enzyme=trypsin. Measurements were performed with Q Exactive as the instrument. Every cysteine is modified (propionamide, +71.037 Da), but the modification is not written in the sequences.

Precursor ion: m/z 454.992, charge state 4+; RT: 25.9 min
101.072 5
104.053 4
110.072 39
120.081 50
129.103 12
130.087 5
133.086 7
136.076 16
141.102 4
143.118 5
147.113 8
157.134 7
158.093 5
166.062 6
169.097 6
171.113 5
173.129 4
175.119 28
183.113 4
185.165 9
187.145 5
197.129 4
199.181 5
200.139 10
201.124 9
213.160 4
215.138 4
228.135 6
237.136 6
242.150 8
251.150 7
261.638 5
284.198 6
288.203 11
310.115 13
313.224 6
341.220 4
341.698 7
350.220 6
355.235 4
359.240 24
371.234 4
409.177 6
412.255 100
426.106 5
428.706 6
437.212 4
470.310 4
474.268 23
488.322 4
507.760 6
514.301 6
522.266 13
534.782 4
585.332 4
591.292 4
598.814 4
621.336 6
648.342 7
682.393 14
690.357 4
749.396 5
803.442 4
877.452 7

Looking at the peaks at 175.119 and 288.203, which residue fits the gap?
The gap comes to 113.084. The residue that fits is leucine or isoleucine (L/I), residue mass 113.084.

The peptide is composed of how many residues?
It has 16 residues.

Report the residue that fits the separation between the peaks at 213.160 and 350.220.
Observed 137.060, residue mass 137.059, matched to histidine (H).

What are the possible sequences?
IVHGDPALHQQFDAIR
Confidence: confident, 99%
Lower-ranked matches: -

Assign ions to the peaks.
y1: 175.12
y2: 288.20
y3: 359.24
y4: 474.27
y5: 621.34
y6: 749.40
y7: 877.45
y8^2: 507.76
y11^2: 648.34
b2: 213.16
b3: 350.22
b5: 522.27
b5^2: 261.64
b7: 690.36
b8: 803.44
b10^2: 534.78
b11^2: 598.81
y1-NH3: 158.09
a2: 185.17
internal PA-CO: 141.10
internal PA: 169.10
internal VH: 237.14
internal LH: 251.15
internal HGD: 310.12
imm Q: 101.07
imm H: 110.07
imm F: 120.08

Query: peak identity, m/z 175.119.
m/z: 175.119 | Ion: y1 | Description: the last residue (R), charge 1+

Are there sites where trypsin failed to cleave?
None were missed.

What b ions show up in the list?
b2, b3, b5, b7, b8, b10 and b11.